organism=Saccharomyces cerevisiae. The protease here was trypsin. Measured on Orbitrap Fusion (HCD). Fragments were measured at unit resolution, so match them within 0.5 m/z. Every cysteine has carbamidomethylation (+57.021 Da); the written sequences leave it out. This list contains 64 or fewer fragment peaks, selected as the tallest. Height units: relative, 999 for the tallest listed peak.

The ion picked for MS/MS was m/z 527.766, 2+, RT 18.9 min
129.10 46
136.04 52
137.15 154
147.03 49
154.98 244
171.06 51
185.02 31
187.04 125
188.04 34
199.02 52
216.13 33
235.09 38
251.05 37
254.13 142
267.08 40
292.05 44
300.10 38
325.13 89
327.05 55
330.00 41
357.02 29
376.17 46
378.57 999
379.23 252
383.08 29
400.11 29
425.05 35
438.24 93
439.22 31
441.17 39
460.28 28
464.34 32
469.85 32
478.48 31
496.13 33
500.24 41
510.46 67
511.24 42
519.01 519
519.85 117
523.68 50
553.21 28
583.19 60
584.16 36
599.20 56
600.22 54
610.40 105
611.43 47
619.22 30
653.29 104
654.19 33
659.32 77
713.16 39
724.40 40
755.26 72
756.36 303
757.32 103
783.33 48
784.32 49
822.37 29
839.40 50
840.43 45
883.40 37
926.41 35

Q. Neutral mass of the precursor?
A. A neutral mass of 1053.517 Da follows from (m/z − 1.00728) × 2.

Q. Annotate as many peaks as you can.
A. 154.98 [y1], 254.13 [y2], 325.13 [y3], 438.24 [y4], 553.21 [y5], 610.40 [y6], 724.40 [y7], 839.40 [y8], 926.41 [y9], 216.13 [b2], 137.15 [y1-H2O], 822.37 [y8-NH3], 199.02 [b2-NH3], 599.20 [b6-H2O], 713.16 [b7-NH3], 783.33 [b8-H2O], 784.32 [b8-NH3], 883.40 [b9-NH3], 519.01 [precursor-H2O^2+], 439.22 [y4 iso1], 611.43 [y6 iso1]

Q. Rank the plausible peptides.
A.
- QSDNGDLAVK[Label:13C(6)15N(2)] (0.99)

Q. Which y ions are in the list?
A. y1, y2, y3, y4, y5, y6, y7, y8 and y9.

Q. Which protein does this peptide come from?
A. Phenylalanine--tRNA ligase beta subunit (FRS1, P15624), residues 422 to 431.

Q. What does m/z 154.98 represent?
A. m/z 154.98 is assigned as y1, that is, the last residue (K), charge 1+.